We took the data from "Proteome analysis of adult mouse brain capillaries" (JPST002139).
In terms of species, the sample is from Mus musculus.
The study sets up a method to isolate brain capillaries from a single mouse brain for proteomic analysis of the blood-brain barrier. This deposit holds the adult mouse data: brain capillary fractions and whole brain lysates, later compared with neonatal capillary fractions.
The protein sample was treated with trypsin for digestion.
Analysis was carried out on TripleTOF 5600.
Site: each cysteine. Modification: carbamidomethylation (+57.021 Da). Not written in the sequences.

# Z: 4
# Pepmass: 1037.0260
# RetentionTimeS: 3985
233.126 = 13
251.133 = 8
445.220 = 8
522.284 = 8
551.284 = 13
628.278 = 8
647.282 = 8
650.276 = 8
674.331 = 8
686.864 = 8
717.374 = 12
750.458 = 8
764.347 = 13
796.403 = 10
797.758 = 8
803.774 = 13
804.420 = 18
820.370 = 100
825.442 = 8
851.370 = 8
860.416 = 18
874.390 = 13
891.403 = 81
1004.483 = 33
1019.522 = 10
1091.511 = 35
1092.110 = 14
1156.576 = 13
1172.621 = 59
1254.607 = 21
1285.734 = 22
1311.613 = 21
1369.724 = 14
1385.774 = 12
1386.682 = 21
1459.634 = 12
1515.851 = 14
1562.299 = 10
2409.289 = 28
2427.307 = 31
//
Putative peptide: VFIYHGSPTGIITKPTQVLEGTSPYFGYSIAGNMDLDR [60%]
Fragment annotation: 820.370 y7, 891.403 y8, 1004.483 y9, 1091.511 y10, 1254.607 y11, 1311.613 y12, 717.374 b6, 804.420 b7, 1172.621 b11, 2427.307 b23, 874.390 y8-17, 851.370 y15-17^2, 2409.289 b23-18, 1562.299 b29-18^2, 628.278 PYFGY internal